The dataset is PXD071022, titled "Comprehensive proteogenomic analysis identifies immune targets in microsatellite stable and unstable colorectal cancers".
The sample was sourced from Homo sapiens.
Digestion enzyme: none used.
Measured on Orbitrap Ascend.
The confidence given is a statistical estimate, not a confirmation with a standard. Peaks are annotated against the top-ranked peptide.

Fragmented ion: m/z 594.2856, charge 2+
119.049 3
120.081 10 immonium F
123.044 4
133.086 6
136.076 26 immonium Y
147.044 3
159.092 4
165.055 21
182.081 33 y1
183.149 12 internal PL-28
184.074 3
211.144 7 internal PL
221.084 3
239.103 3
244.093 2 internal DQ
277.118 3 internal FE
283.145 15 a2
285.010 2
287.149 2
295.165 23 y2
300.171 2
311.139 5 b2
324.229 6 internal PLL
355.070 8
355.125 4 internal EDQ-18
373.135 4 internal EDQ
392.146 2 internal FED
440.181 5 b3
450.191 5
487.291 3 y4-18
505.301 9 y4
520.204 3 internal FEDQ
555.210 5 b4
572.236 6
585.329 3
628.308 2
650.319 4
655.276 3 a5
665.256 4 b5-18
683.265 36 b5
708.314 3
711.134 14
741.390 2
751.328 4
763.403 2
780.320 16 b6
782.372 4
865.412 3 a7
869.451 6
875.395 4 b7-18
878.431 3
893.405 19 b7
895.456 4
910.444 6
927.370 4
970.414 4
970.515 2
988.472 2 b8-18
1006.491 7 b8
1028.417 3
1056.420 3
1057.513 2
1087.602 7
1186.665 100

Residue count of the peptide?
The peptide is 9 residues long.

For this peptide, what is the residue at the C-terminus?
It is tyrosine (Y).

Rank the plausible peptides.
YFEDQPLLY
Certainty: probable

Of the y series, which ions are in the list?
y1, y2 and y4.

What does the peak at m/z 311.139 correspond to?
The ion at m/z 311.139 is b2, corresponding to the first 2 residues (YF), charge 1+.